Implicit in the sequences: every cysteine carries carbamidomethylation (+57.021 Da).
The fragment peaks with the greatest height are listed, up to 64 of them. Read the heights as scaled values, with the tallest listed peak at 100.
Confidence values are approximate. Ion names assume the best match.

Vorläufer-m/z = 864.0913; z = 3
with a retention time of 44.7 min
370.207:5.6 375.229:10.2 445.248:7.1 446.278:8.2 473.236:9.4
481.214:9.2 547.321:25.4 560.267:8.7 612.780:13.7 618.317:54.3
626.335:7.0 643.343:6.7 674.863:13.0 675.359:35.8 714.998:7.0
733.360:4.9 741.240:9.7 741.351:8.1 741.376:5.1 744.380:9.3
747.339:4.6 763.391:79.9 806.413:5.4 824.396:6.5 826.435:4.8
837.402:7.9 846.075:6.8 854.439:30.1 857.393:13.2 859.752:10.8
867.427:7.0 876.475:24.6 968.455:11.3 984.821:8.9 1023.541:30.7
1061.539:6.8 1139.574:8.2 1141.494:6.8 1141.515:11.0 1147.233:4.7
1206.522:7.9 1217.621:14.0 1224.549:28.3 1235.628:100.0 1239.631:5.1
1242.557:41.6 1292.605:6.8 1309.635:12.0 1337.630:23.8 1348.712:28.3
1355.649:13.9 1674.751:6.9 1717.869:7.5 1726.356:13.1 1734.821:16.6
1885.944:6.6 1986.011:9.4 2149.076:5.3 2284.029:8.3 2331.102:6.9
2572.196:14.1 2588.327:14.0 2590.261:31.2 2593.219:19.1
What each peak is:
y3: 375.229
y4: 446.278
y5: 547.321
y7: 763.391
y8: 876.475
y9: 1023.541
y11: 1235.628
y11^2: 618.317
y12: 1348.712
y12^2: 674.863
b3: 370.207
b5: 626.335
b6: 741.351
b7: 854.439
b10: 1141.515
b11: 1242.557
b12: 1355.649
y11-18: 1217.621
y21-18: 2331.102
b7-17: 837.402
b11-18: 1224.549
b12-18: 1337.630
p: 2590.261
Ranked matches:
1. IQQQQDIDN[Deamidated]GTLPDFISETASIR 0.95
Monoisotopic mass: 2589.2558 Da
Intensity explained: 61%
Bonds covered: 13 of 22
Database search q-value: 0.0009
Source protein: Malate synthase A (aceB, P08997)
Taxon: Escherichia coli
Precursor neutral mass: 2589.252 Da
Residues the ladder does not order: I1-Q3, D8-G10, P13-D14, S17-E18, S21-R23

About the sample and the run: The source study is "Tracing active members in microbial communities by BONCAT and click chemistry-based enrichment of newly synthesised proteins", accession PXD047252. The study's record names Saccharomyces cerevisiae and Escherichia coli str. K-12 substr. W3110. Sample conditions: extract: newly synthesised protein eluate (amino acid-blocked streptavidin beads). Protease: trypsin. For these measurements the instrument was Bruker Daltonics timsTOF series.